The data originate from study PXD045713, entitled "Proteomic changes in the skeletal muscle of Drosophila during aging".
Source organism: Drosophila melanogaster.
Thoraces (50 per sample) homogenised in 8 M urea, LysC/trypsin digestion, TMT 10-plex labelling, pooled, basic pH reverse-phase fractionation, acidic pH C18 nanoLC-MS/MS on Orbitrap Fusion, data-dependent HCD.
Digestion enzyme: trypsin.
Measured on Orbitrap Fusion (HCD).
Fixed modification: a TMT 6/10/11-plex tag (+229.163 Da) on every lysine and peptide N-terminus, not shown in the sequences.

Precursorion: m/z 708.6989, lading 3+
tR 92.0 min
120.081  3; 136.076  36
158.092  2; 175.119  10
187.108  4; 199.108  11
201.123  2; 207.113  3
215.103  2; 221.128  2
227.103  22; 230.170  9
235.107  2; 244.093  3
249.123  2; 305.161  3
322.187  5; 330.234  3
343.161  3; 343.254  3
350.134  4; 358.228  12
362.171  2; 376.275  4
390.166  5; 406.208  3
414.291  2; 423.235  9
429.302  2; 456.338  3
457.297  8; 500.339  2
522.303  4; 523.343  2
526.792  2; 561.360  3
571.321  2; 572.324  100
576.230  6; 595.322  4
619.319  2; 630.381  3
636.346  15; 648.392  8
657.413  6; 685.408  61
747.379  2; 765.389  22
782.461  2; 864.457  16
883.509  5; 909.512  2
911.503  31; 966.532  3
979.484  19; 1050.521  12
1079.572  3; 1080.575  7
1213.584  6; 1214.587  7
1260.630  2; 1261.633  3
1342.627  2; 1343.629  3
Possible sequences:
- QVDIPEYADVENVTFR - 99%
Modified residues: only the fixed ones | Monoisotopic mass: 2123.0738 Da | Mass error: +0.5 ppm | Share of listed intensity explained: 90% | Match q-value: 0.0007 | Species: Drosophila melanogaster | Measured neutral mass: 2123.075 Da
Interpreted peaks: immonium F at 120.081, immonium Y at 136.076, y1-NH3 at 158.092, y1 at 175.119, int(VD-CO) at 187.108, int(PE-CO) at 199.108, int(VT) at 201.123, int(YA-CO) at 207.113, int(VD) at 215.103, int(TF-CO) at 221.128, int(PE) at 227.103, tag ion at 230.170, int(YA) at 235.107, int(EN) at 244.093, int(TF) at 249.123, y2-NH3 at 305.161, y2 at 322.187, a1 at 330.234, int(VEN) at 343.161, int(YAD) at 350.134, b1 at 358.228, int(PEY) at 390.166, y3-NH3 at 406.208, y3 at 423.235, a2 at 429.302, b2 at 457.297, y4 at 522.303, b3 at 572.324, int(PEYAD) at 576.230, y5-NH3 at 619.319, y5 at 636.346, a4 at 657.413, b4 at 685.408, y6-H2O at 747.379, y6 at 765.389, b5 at 782.461, y7 at 864.457, a6 at 883.509, b6 at 911.503, y8 at 979.484, y9 at 1050.521, y10 at 1213.584, y10 iso1 at 1214.587, b9 at 1260.630, b9 iso1 at 1261.633, y11 at 1342.627, y11 iso1 at 1343.629